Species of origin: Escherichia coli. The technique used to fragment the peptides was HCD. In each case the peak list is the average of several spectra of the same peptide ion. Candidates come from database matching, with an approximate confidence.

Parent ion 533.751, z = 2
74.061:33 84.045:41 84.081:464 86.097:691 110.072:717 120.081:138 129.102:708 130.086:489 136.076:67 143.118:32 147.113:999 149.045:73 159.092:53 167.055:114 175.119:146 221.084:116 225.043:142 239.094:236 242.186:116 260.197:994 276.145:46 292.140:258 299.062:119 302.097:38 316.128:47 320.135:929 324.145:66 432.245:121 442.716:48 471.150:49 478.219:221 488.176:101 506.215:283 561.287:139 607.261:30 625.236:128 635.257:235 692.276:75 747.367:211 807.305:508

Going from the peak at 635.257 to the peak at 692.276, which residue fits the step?
The interval measures 57.019 and matches glycine (G), residue mass 57.021.

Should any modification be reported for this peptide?
Yes. To report: cyclisation to pyroglutamate on Q1.

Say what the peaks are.
- 147.113: y_1
- 260.197: y_2
- 432.245: y_4
- 561.287: y_5
- 747.367: y_6
- 442.716: y_7 2+
- 320.135: b_3
- 506.215: b_4
- 635.257: b_5
- 692.276: b_6
- 807.305: b_7
- 129.102: y_1-H2O
- 130.086: y_1-NH3
- 242.186: y_2-H2O
- 84.045: a_1
- 292.140: a_3
- 478.219: a_4
- 607.261: a_5
- 302.097: int(EGD)
- 316.128: int(WE)
- 324.145: int(HW)
- 488.176: int(WEGD)
- 84.081: imm K-NH3
- 86.097: imm L/I
- 110.072: imm H
- 159.092: imm W

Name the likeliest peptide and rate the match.
Q(-17.03)AHWEGDIK
Confidence: secure, 99%
Other contenders: n/a

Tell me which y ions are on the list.
y1, y2, y4, y5, y6 and y7.